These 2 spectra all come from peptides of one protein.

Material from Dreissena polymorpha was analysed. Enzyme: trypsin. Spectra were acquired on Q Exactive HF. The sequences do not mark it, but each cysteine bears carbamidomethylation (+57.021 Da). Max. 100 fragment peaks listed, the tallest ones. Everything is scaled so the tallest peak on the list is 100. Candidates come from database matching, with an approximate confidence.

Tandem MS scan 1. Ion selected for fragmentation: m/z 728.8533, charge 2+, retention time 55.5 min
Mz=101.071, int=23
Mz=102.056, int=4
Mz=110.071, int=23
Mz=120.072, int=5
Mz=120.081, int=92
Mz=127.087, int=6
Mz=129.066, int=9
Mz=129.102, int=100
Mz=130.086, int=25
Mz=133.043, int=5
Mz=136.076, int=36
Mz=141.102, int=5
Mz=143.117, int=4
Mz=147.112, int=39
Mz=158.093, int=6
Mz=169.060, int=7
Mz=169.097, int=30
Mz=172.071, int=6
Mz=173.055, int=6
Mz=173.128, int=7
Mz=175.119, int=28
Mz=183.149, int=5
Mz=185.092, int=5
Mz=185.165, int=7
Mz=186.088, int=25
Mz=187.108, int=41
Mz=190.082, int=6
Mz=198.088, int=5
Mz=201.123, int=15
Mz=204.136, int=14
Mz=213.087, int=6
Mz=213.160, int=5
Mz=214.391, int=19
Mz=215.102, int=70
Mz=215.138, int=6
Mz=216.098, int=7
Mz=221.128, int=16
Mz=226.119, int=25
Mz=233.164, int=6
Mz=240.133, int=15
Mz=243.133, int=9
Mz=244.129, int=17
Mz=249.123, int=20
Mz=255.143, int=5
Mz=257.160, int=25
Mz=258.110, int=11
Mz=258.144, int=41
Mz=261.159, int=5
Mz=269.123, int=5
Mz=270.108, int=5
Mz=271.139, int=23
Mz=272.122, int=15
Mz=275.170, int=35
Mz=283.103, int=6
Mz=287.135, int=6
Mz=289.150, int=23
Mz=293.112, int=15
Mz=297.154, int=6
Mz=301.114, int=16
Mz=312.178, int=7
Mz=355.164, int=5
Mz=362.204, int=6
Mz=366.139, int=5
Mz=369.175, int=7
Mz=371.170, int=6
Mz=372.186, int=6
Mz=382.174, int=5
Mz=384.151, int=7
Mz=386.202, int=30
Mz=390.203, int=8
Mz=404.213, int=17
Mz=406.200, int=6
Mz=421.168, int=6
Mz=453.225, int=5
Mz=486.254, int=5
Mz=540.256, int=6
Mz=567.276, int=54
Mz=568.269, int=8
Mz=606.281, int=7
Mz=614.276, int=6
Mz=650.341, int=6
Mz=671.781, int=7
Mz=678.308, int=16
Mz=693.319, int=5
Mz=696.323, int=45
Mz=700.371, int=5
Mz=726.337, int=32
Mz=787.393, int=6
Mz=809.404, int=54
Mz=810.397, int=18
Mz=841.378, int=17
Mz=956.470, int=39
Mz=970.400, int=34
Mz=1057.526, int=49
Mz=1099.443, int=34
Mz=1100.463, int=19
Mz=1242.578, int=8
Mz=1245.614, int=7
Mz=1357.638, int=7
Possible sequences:
* VN[+0.9840]GQTFLEYEQK [99%]
Ion assignments: immonium Q 101.071, immonium E 102.056, immonium F 120.081, y1-H2O 129.102, y1-NH3 130.086, immonium Y 136.076, y1 147.112, internal GQ-CO 158.093, internal N[+0.9840]G 173.055, internal GQ 186.088, a2 187.108, b2 215.102, internal LE-CO 215.138, internal TF-CO 221.128, internal FL-CO 233.164, internal LE 243.133, a3 244.129, internal TF 249.123, y2-H2O 257.160, y2-NH3 258.144, internal FL 261.159, internal GQT-H2O 269.123, b3 272.122, y2 275.170, internal GQT 287.135, internal EY 293.112, internal N[+0.9840]GQ 301.114, internal TFL 362.204, b4-H2O 382.174, y3-H2O 386.202, internal FLE 390.203, y3 404.213, internal YEQ 421.168, y4 567.276, y5-H2O 678.308, y5 696.323, y6 809.404, y7 956.470, y8 1057.526, y10 1242.578, y11 1357.638

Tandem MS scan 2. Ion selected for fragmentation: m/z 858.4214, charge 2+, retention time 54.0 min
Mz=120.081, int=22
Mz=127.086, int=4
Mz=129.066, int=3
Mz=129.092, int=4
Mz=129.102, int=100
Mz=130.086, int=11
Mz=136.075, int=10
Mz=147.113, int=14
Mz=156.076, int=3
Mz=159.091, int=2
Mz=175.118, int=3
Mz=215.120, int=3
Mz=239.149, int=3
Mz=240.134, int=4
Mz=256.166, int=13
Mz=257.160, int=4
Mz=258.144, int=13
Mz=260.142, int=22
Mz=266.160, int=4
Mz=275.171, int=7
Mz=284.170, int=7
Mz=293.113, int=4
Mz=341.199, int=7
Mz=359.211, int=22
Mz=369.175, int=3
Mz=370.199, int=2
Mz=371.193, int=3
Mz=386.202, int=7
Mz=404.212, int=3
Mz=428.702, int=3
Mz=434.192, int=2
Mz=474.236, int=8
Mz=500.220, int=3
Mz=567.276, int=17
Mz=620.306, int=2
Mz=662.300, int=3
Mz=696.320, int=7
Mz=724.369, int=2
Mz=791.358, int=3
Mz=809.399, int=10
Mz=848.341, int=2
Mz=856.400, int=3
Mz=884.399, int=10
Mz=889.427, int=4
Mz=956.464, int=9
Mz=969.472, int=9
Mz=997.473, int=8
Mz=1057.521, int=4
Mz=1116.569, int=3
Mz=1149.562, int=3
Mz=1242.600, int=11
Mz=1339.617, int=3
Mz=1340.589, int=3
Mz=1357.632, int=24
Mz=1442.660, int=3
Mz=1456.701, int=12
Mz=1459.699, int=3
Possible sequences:
* MKVN[+0.9840]GQTFLEYEQK [99%]
Ion assignments: immonium F 120.081, y1-H2O 129.102, y1-NH3 130.086, immonium Y 136.075, y1 147.113, y2-H2O 257.160, y2-NH3 258.144, b2 260.142, y2 275.171, internal EY 293.113, b3-H2O 341.199, b3 359.211, y3-H2O 386.202, y3 404.212, b4 474.236, y4 567.276, y5 696.320, y6 809.399, b8-H2O 889.427, y7 956.464, y8 1057.521, b10 1149.562, y10 1242.600, y11-H2O 1339.617, y11-NH3 1340.589, y11 1357.632, y12 1456.701

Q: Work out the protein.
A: Galectin (DPMN_087444, A0A9D4KST6).

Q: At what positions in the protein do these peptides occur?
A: MKVNGQTFLEYEQK (110-123), VNGQTFLEYEQK (112-123).

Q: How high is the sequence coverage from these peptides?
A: 14/146 residues (10%).